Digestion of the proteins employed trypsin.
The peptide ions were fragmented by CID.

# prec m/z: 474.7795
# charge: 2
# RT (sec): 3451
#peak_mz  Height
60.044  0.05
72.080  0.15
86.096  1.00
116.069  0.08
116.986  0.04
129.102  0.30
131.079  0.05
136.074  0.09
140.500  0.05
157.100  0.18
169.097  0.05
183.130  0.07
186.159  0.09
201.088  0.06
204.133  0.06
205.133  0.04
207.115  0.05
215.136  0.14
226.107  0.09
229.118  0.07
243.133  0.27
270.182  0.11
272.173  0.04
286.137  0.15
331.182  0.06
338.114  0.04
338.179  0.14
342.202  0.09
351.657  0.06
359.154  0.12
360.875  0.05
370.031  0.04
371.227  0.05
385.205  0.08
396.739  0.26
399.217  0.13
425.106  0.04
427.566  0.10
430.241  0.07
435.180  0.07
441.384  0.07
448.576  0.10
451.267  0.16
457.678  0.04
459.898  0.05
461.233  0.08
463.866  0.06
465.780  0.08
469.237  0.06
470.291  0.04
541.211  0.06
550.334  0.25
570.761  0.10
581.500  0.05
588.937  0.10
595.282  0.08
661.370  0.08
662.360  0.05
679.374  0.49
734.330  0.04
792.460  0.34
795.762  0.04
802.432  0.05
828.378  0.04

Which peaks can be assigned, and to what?
338.179 → y2 +YR
451.267 → y3 +I
550.334 → y4 +V
679.374 → y5 +E
792.460 → y6 +I
396.739 → y6++
157.100 → b2 +GV
270.182 → b3 +I
399.217 → b4 +E
661.370 → y5-H2O
662.360 → y5-NH3
331.182 → y5-H2O++
129.102 → a2
371.227 → a4
465.780 → precursor-H2O++
215.136 → internal IE-CO
229.118 → internal EV
243.133 → internal IE
342.202 → internal VIE
72.080 → V immonium
86.096 → L/I immonium
136.074 → Y immonium

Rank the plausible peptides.
GVIEVIYR, 0.99

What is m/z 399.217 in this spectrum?
The ion b4 gives the peak at m/z 399.217; it corresponds to the first 4 residues (GVIE), charge 1+.

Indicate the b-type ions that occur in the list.
b2, b3 and b4.

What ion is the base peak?
The identity of the m/z 86.096 peak is L/I immonium: the immonium ion of leucine or isoleucine.